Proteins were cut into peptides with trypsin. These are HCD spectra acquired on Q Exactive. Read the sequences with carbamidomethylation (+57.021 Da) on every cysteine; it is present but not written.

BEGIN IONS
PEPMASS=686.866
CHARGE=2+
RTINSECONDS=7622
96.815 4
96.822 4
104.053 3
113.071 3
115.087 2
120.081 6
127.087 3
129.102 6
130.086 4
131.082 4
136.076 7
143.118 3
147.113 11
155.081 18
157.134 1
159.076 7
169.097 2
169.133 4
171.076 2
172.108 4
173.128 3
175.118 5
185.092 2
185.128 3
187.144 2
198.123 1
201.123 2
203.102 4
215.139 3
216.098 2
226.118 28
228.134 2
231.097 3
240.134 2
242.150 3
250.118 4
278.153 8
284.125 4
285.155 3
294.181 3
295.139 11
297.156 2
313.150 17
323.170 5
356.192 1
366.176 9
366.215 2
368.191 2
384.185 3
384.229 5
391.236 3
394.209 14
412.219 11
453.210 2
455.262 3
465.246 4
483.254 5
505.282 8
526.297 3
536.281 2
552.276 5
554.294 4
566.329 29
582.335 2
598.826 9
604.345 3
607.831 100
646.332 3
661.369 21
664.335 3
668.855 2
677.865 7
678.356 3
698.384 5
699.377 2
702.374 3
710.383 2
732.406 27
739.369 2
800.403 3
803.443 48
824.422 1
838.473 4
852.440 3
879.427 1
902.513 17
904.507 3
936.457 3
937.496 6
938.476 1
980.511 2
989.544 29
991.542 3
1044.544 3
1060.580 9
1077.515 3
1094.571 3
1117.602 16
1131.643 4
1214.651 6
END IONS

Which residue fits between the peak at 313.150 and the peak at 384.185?
The gap comes to 71.035. The residue that fits is alanine (A), residue mass 71.037.

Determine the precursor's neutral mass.
1371.717 Da [(m/z − 1.00728) × 2].

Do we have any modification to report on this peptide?
No.

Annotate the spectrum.
147.113 = y_1; 278.153 = y_2; 391.236 = y_3; 505.282 = y_4; 604.345 = y_5; 661.369 = y_6; 732.406 = y_7; 803.443 = y_8; 902.513 = y_9; 989.544 = y_10; 1060.580 = y_11; 1117.602 = y_12; 1214.651 = y_13; 607.831 = y_13 2+; 159.076 = b_2; 313.150 = b_4; 384.185 = b_5; 129.102 = y_1-H2O; 130.086 = y_1-NH3; 598.826 = y_13-H2O 2+; 295.139 = b_4-H2O; 366.176 = b_5-H2O; 453.210 = b_6-H2O; 552.276 = b_7-H2O; 131.082 = a_2; 228.134 = a_3; 285.155 = a_4; 356.192 = a_5; 677.865 = precursor-H2O 2+; 678.356 = precursor-NH3 2+; 127.087 = PG-CO internal; 155.081 = PG internal; 216.098 = GAS internal; 226.118 = PGA internal; 242.150 = VAA internal; 412.219 = PGASV internal; 483.254 = PGASVA internal; 104.053 = imm. M

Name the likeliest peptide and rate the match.
GTPGASVAAGVNLMK (0.99)

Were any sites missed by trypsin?
No missed sites.